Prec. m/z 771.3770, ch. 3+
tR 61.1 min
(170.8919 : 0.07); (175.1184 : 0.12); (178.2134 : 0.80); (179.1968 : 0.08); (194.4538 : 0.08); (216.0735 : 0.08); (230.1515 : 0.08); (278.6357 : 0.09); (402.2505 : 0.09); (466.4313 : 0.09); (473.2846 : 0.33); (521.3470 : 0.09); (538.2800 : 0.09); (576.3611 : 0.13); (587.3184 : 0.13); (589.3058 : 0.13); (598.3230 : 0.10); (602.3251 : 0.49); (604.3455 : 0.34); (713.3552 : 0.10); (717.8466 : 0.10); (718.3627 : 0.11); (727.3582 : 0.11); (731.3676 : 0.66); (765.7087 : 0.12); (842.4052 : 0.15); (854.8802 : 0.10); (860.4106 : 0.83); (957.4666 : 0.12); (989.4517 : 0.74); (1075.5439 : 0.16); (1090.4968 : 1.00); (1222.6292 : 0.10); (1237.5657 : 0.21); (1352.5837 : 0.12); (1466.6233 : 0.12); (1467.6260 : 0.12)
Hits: {"KTFNIK[+114.0429]NDFTEEEEAQVR": "very high"}
Calculated monoisotopic mass: 2311.1081 Da; Mass error: +0.5 ppm; Share of listed intensity explained: 75%
What each peak is:
(170.8919 : 0.07) "?"; (175.1184 : 0.12) "y1"; (178.2134 : 0.80) "?"; (179.1968 : 0.08) "?"; (194.4538 : 0.08) "?"; (216.0735 : 0.08) "?"; (230.1515 : 0.08) "b2"; (278.6357 : 0.09) "?"; (402.2505 : 0.09) "y3"; (466.4313 : 0.09) "?"; (473.2846 : 0.33) "y4"; (521.3470 : 0.09) "?"; (538.2800 : 0.09) "b8(2+)"; (576.3611 : 0.13) "?"; (587.3184 : 0.13) "b5-NH3"; (589.3058 : 0.13) "?"; (598.3230 : 0.10) "?"; (602.3251 : 0.49) "y5"; (604.3455 : 0.34) "b5"; (713.3552 : 0.10) "y6-H2O"; (717.8466 : 0.10) "b11-H2O(2+)"; (718.3627 : 0.11) "?"; (727.3582 : 0.11) "?"; (731.3676 : 0.66) "y6"; (765.7087 : 0.12) "precursor-NH3(3+)"; (842.4052 : 0.15) "y7-H2O"; (854.8802 : 0.10) "y13(2+)"; (860.4106 : 0.83) "y7"; (957.4666 : 0.12) "?"; (989.4517 : 0.74) "y8"; (1075.5439 : 0.16) "b8"; (1090.4968 : 1.00) "y9"; (1222.6292 : 0.10) "b9"; (1237.5657 : 0.21) "y10"; (1352.5837 : 0.12) "y11"; (1466.6233 : 0.12) "y12"; (1467.6260 : 0.12) "y12 M+1"

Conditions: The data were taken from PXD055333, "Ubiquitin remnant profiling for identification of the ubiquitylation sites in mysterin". Sample origin: Homo sapiens. Sample details: strain: HEK293T; material: cells; extract: K-ε-GG ubiquitin remnant peptide enrichment. Protease for the digest: trypsin. Instrument and fragmentation method: Orbitrap Fusion Lumos, HCD.